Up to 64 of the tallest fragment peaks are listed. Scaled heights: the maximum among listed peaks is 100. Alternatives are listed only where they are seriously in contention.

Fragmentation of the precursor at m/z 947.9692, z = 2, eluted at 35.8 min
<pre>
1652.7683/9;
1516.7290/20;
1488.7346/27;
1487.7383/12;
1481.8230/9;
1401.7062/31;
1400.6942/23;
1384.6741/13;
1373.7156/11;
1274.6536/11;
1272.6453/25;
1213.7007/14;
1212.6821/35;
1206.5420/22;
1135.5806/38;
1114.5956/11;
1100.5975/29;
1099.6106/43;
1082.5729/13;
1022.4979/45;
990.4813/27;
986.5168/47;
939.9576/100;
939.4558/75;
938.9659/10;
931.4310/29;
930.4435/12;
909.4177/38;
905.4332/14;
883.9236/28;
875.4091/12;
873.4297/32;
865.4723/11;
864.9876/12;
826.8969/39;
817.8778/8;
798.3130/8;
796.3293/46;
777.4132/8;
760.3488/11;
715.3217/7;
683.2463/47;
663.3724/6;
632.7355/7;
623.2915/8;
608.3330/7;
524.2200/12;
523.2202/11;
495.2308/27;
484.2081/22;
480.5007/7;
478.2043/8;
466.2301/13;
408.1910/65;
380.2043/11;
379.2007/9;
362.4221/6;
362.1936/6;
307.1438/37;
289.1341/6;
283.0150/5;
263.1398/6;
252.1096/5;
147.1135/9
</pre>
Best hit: KNHDQHLLLLC(cam)DTC(cam)K [99%]
Chemical formula: C79H131N25O25S2; Monoisotopic mass: 1893.9189 Da; Error: +2.6 ppm; Cleavages seen: 14 of 14; Source protein: PHD finger protein 14 (PHF14, O94880); Residues: 733-747; Order not shown by the fragments: none
Marked peaks: 147.1135 (y1), 252.1096 (int NH), 289.1341 (y2-H2O), 307.1438 (y2), 362.1936 (b3-H2O), 380.2043 (b3), 408.1910 (y3), 478.2043 (b4-NH3), 495.2308 (b4), 523.2202 (y4), 623.2915 (b5), 683.2463 (y5), 760.3488 (b6), 796.3293 (y6), 817.8778 (y13-H2O++), 826.8969 (y13++), 873.4297 (b7), 875.4091 (y14-NH3++), 883.9236 (y14++), 909.4177 (y7), 938.9659 (parent-H2O++), 939.4558 (parent-NH3++), 939.9576 (parent-NH3++ isotope), 986.5168 (b8), 1022.4979 (y8), 1082.5729 (b9-NH3), 1099.6106 (b9), 1135.5806 (y9), 1212.6821 (b10), 1272.6453 (y10), 1400.6942 (y11), 1401.7062 (y11 isotope), 1487.7383 (b12), 1652.7683 (y13)

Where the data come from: The sample under study is from Homo sapiens. Experimental condition: strain: U2OS; treatment: untreated; time: 0 h; extract: His10-SUMO-2 conjugate purification (denaturing). The protease here was trypsin. Fragmentation by HCD.